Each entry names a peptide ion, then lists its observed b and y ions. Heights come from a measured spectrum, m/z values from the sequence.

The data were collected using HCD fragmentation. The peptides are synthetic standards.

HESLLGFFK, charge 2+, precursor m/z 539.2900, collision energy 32
```text
940.51 (539) [y8]
931.47 (180) [b8]
811.47 (739) [y7]
784.40 (729) [b7]
724.44 (90) [y6]
637.33 (639) [b6]
611.36 (220) [y5]
580.31 (220) [b5]
498.27 (380) [y4]
467.22 (220) [b4]
466.24 (10) [b8^2+]
441.25 (200) [y3]
392.70 (10) [b7^2+]
354.14 (170) [b3]
319.17 (50) [b6^2+]
294.18 (969) [y2]
290.66 (30) [b5^2+]
267.11 (999) [b2]
147.11 (769) [y1]
```

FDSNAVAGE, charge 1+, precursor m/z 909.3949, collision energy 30
```text
634.28 (160) [b6]
535.21 (999) [b5]
464.18 (250) [b4]
350.13 (130) [b3]
276.12 (90) [y3]
263.10 (220) [b2]
205.08 (70) [y2]
```

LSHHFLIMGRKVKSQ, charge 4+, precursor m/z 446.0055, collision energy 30
```text
1159.70 (60) [y10]
1046.61 (50) [y9]
933.53 (90) [y8]
802.49 (50) [y7]
735.39 (80) [b6]
722.42 (739) [y12^2+]
653.89 (440) [y11^2+]
622.31 (150) [b5]
580.35 (390) [y10^2+]
556.64 (999) [y14^3+]
545.65 (60) [b14^3+]
527.63 (410) [y13^3+]
523.81 (679) [y9^2+]
481.95 (260) [y12^3+]
475.24 (130) [b4]
467.27 (490) [y8^2+]
401.75 (80) [y7^2+]
398.22 (50) [b10^3+]
368.20 (90) [b6^2+]
362.20 (60) [y3]
338.18 (70) [b3]
311.66 (80) [b5^2+]
234.11 (160) [y2]
201.12 (100) [b2]
147.08 (380) [y1]
```

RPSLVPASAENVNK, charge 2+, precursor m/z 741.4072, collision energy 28
```text
1335.70 (190) [b13]
1221.66 (430) [b12]
1122.59 (619) [b11]
1008.55 (589) [b10]
929.47 (310) [y9]
879.50 (320) [b9]
808.47 (180) [b8]
721.44 (130) [b7]
611.33 (280) [b12^2+]
561.80 (370) [b11^2+]
553.35 (999) [b5]
504.78 (250) [b10^2+]
474.27 (320) [y4]
360.22 (180) [y3]
261.16 (879) [y2]
147.11 (470) [y1]
```

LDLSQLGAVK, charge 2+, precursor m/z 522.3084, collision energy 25
```text
930.53 (519) [y9]
897.50 (30) [b9]
815.50 (949) [y8]
798.44 (20) [b8]
727.40 (10) [b7]
702.41 (999) [y7]
670.38 (40) [b6]
615.38 (300) [y6]
557.29 (50) [b5]
487.32 (230) [y5]
465.77 (10) [y9^2+]
429.23 (70) [b4]
408.25 (280) [y8^2+]
374.24 (250) [y4]
342.20 (170) [b3]
317.22 (50) [y3]
308.19 (20) [y6^2+]
246.18 (100) [y2]
229.12 (759) [b2]
147.11 (150) [y1]
```

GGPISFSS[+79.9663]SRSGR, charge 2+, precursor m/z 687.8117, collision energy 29
```text
1163.52 (130) [y10]
1056.45 (110) [b10]
1050.44 (699) [y9]
963.40 (350) [y8]
816.34 (380) [y7]
729.30 (300) [y6]
659.30 (110) [y12^2+]
630.79 (999) [y11^2+]
562.31 (779) [y5]
525.72 (789) [y9^2+]
482.21 (130) [y8^2+]
475.27 (90) [y4]
412.22 (320) [b5]
325.19 (280) [b4]
319.17 (340) [y3]
232.14 (150) [y2]
212.10 (949) [b3]
175.12 (390) [y1]
```

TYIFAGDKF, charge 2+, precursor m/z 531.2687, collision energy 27
```text
960.48 (50) [y8]
896.45 (10) [b8]
797.42 (999) [y7]
684.34 (869) [y6]
596.31 (20) [b5]
537.27 (390) [y5]
525.27 (20) [b4]
466.23 (190) [y4]
409.21 (30) [y3]
399.21 (40) [y7^2+]
378.20 (170) [b3]
294.18 (100) [y2]
265.12 (869) [b2]
166.09 (80) [y1]
```

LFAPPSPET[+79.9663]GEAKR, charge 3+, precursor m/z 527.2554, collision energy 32
```text
1151.51 (170) [y10]
967.42 (110) [y8]
660.30 (70) [y12^2+]
624.78 (999) [y11^2+]
560.32 (160) [y5]
503.29 (30) [y4]
484.22 (200) [y8^2+]
374.25 (70) [y3]
332.20 (90) [b3]
303.21 (20) [y2]
280.66 (20) [y5^2+]
261.16 (609) [b2]
187.63 (30) [y3^2+]
175.12 (130) [y1]
```

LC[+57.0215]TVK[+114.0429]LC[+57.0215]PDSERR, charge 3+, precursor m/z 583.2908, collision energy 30
```text
817.89 (380) [y12^2+]
759.37 (20) [y6]
737.88 (999) [y11^2+]
716.38 (30) [b5]
687.35 (200) [y10^2+]
637.82 (220) [y9^2+]
547.29 (80) [y4]
516.75 (120) [y8^2+]
460.21 (40) [y7^2+]
380.19 (30) [y6^2+]
375.17 (30) [b3]
331.22 (30) [y2]
274.15 (40) [y4^2+]
274.12 (110) [b2]
175.12 (60) [y1]
166.11 (30) [y2^2+]
```

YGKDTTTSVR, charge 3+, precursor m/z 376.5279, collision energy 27
```text
779.39 (190) [y7]
666.31 (60) [b6]
664.36 (80) [y6]
565.26 (80) [b5]
563.31 (120) [y5]
482.76 (260) [y9^2+]
464.21 (60) [b4]
462.27 (999) [y4]
454.25 (30) [y8^2+]
384.18 (50) [b7^2+]
361.22 (949) [y3]
349.19 (20) [b3]
333.66 (10) [b6^2+]
283.13 (30) [b5^2+]
274.19 (180) [y2]
231.64 (60) [y4^2+]
221.09 (30) [b2]
181.11 (40) [y3^2+]
175.12 (220) [y1]
```

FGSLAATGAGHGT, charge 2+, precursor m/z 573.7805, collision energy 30
```text
999.49 (170) [y12]
942.46 (140) [y11]
855.43 (180) [y10]
742.35 (999) [y9]
671.31 (889) [y8]
600.27 (619) [y7]
547.29 (50) [b6]
499.23 (430) [y6]
476.25 (110) [b5]
442.20 (120) [y5]
405.21 (70) [b4]
371.17 (170) [y4]
314.15 (180) [y3]
300.64 (20) [y7^2+]
292.13 (649) [b3]
205.10 (350) [b2]
120.07 (180) [y1]
```